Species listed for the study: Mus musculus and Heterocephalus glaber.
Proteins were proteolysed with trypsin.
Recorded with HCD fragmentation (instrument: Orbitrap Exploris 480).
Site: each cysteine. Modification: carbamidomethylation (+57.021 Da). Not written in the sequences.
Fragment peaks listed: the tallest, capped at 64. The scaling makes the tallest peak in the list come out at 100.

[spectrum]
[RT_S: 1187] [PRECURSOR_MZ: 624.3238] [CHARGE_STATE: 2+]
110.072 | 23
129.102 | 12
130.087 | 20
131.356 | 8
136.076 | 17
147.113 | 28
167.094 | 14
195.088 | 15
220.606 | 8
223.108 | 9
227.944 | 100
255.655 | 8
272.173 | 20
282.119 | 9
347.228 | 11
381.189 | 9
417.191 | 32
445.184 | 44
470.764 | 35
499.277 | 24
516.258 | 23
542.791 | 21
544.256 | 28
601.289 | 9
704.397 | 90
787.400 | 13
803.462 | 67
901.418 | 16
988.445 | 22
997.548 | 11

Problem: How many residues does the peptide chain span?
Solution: 12 amino acid residues.

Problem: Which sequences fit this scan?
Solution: YSGHVGSVNSIK, probability 99%

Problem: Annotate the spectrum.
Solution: y1 (147.113), y3 (347.228), y7 (704.397), y8 (803.462), y9²⁺ (470.764), y10 (997.548), y10²⁺ (499.277), y11²⁺ (542.791), b4 (445.184), b5 (544.256), b9 (901.418), b10 (988.445), y1-H2O (129.102), y1-NH3 (130.087), a2 (223.108), a4 (417.191), a5 (516.258), internal GH-CO (167.094), internal GH (195.088), internal SGH (282.119), internal SGHV (381.189), immonium H (110.072), immonium Y (136.076)

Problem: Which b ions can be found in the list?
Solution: b4, b5, b9 and b10.

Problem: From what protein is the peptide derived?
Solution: WD repeat-containing protein 37 (Wdr37, A0AAX6TM51, Heterocephalus glaber), residues 195 to 206.

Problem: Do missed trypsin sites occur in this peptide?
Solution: None present.

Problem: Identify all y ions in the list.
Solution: y1, y3, y7, y8, y9, y10 and y11.